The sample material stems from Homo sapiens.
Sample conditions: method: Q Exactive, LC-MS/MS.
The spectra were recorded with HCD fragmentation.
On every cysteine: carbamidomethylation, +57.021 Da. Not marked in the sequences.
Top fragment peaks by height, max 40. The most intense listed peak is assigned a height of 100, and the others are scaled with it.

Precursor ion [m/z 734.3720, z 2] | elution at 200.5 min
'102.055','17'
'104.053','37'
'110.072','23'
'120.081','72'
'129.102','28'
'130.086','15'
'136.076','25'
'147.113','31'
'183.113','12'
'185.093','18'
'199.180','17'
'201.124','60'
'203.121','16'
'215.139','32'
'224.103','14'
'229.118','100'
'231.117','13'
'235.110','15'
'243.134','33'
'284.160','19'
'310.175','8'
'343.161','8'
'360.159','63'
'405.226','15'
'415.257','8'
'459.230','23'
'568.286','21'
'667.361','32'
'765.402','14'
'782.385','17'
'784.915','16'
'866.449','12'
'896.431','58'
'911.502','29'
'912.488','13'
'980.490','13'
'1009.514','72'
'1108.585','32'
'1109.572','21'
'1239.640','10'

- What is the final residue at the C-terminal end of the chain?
  Methionine (M).

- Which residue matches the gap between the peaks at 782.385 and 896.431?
  Peak-to-peak difference 114.046; matches asparagine (N), residue mass 114.043.

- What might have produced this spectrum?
  DLMVLNDVYRVM, 99%

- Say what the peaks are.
  - 104.053: M immonium
- 136.076: Y immonium
- 201.124: a2
- 229.118: b2
- 231.117: y2-H2O
- 343.161: int LND
- 360.159: b3
- 405.226: y3
- 459.230: b4
- 568.286: y4
- 667.361: y5
- 782.385: y6
- 896.431: y7
- 1009.514: y8
- 1108.585: y9

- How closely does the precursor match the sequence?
  Since the calculated m/z is 734.3704, the error works out to +2.2 ppm.

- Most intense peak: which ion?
  The ion b2 gives the peak at m/z 229.118; it corresponds to the first 2 residues (DL), charge 1+.